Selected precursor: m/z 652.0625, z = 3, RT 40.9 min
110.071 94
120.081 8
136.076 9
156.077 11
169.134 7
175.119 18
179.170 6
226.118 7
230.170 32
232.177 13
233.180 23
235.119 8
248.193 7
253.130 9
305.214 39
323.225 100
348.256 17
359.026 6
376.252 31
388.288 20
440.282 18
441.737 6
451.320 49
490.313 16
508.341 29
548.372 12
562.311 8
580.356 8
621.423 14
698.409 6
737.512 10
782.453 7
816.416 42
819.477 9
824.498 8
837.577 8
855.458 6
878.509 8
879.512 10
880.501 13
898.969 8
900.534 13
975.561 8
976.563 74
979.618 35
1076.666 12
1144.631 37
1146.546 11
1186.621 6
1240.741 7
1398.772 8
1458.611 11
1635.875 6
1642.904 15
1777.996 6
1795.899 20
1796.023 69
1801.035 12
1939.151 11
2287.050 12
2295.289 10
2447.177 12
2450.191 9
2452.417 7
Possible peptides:
- (+304.21)-K(+304.21)GANPPC(+57.02)LGK(+304.21) (99%)
PTMs: a TMTpro tag on the N-terminus, a TMTpro tag on K1, carbamidomethylation on C7 and a TMTpro tag on K10
Calculated mass: 1953.1651 Da
Precursor error: +0.3 ppm
Matched intensity: 20%
Stretches of unproven order: G2-N4, P6-C7
Assignments: 305.214 tag ion | 451.320 y1 | 490.313 b4^2 | 508.341 y2 | 621.423 y3 | 737.512 b1 | 837.577 a3 | 878.509 y5 | 975.561 y6 | 979.618 b4 | 1076.666 b5

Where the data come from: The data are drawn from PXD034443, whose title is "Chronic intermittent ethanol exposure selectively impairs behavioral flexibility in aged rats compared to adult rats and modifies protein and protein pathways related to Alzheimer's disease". Organism of origin: Rattus norvegicus. The sample: material: hippocampus; time: aged (70 weeks old at start); tmt mix: ethanol gavage and water gavage rats; fraction: 18. Proteins were cut into peptides with trypsin. Measurements were performed with Q Exactive HF as the instrument.